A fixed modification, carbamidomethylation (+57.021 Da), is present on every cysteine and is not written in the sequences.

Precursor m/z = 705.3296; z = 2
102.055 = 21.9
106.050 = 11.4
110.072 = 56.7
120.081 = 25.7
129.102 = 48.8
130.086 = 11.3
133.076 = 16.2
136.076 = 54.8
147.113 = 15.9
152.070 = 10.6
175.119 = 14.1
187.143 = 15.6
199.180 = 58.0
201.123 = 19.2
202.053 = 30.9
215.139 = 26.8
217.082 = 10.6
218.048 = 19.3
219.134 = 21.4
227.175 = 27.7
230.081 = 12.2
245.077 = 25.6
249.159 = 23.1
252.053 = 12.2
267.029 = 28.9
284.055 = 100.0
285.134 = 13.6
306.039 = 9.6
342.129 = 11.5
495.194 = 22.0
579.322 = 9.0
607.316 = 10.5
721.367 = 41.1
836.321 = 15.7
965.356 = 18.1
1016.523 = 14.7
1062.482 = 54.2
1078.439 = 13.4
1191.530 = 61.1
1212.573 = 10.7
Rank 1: LLDQHNPEDELS - firm
Molecular formula: C59H92N16O24
Theoretical neutral mass: 1408.6470 Da
Precursor error: -1.7 ppm
Share of listed intensity explained: 42%
Cleavages seen: 6 of 11
Taxon: Danio rerio
Neutral mass: 1408.645 Da
Interpreted peaks:
  102.055 immonium E
  106.050 y1
  110.072 immonium H
  199.180 a2
  201.123 y2-H2O
  219.134 y2
  227.175 b2
  342.129 int. PED
  495.194 int. DQHN
  579.322 a5
  607.316 b5
  721.367 b6
  1062.482 b9
  1191.530 b10

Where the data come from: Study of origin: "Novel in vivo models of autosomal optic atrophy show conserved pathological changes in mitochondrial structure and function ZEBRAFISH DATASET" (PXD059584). The sample under study is from Danio rerio. Experimental condition: material: larval heads. Protein cleavage by trypsin. The mass spectrometer used for acquisition was Q Exactive. Peaks come from MaxQuant's processed lists, in which most multiply charged fragments are given as 1+.